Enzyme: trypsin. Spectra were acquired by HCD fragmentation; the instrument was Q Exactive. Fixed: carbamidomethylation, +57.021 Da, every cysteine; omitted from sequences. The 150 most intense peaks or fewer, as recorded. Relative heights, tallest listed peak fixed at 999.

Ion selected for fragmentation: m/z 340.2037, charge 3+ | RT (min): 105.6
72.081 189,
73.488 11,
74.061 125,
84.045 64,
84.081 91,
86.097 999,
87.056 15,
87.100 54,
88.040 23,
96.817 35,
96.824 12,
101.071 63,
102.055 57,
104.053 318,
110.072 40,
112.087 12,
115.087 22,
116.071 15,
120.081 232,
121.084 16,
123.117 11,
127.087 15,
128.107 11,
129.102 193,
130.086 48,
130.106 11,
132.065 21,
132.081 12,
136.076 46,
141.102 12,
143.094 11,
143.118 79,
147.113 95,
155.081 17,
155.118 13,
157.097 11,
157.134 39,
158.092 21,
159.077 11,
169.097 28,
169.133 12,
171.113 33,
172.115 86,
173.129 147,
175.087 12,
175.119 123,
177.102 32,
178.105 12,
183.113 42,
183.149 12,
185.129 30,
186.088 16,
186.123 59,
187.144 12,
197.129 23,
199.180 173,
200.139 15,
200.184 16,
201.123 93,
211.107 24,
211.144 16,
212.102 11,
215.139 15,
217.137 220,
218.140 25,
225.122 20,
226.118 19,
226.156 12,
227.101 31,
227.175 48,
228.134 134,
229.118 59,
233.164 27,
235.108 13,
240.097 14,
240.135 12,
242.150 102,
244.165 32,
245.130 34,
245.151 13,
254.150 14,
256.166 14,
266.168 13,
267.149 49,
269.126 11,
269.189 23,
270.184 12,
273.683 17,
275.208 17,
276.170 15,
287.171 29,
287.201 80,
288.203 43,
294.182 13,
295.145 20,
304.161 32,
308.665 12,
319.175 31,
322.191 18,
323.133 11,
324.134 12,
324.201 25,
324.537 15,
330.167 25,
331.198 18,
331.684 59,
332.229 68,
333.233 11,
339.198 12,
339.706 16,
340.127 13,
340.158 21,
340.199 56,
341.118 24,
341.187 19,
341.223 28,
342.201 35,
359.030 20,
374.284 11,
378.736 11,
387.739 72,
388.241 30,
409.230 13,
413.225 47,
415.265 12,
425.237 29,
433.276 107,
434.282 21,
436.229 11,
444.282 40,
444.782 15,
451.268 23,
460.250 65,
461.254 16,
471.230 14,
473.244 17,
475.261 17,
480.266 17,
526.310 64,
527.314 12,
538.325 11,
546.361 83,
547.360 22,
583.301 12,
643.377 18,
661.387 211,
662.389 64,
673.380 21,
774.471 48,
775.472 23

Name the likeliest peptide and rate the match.
MLLDLTGKK [secure, 99%]

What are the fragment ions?
| m/z | ion |
|---|---|
| 74.06 | y1(2+) |
| 84.08 | imm(K-NH3) |
| 86.10 | imm(L/I) |
| 87.10 | imm(L/I) iso1 |
| 88.04 | imm(D) |
| 104.05 | imm(M) |
| 129.10 | y1-H2O |
| 130.09 | y1-NH3 |
| 130.11 | y1-H2O iso1 |
| 147.11 | y1 |
| 159.08 | internal-TG |
| 186.12 | internal-GK |
| 187.14 | internal-LT-CO |
| 197.13 | internal-LT-H2O |
| 199.18 | internal-LL-CO |
| 200.18 | internal-LL-CO iso1 |
| 201.12 | internal-LD-CO |
| 215.14 | internal-LT |
| 217.14 | a2 |
| 218.14 | a2 iso1 |
| 227.18 | internal-LL |
| 229.12 | internal-LD |
| 245.13 | b2 |
| 273.68 | y5(2+) |
| 275.21 | y2 |
| 287.17 | internal-TGK |
| 322.19 | y6-H2O(2+) |
| 330.17 | internal-DLT |
| 331.20 | y6(2+) |
| 332.23 | y3 |
| 333.23 | y3 iso1 |
| 342.20 | internal-LLD |
| 378.74 | y7-H2O(2+) |
| 387.74 | y7(2+) |
| 388.24 | y7(2+) iso1 |
| 415.27 | y4-H2O |
| 433.28 | y4 |
| 434.28 | y4 iso1 |
| 444.28 | y8(2+) |
| 444.78 | y8(2+) iso1 |
| 473.24 | b4 |
| 546.36 | y5 |
| 547.36 | y5 iso1 |
| 643.38 | y6-H2O |
| 661.39 | y6 |
| 662.39 | y6 iso1 |
| 774.47 | y7 |
| 775.47 | y7 iso1 |

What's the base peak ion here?
The ion imm(L/I) accounts for m/z 86.097: the immonium ion of leucine or isoleucine.

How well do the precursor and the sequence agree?
With a calculated m/z of 340.2037, the error comes to 0.0 ppm.

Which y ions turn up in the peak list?
y1, y2, y3, y4, y5, y6, y7 and y8.

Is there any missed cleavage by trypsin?
The chain stayed uncut after K8, which makes 1.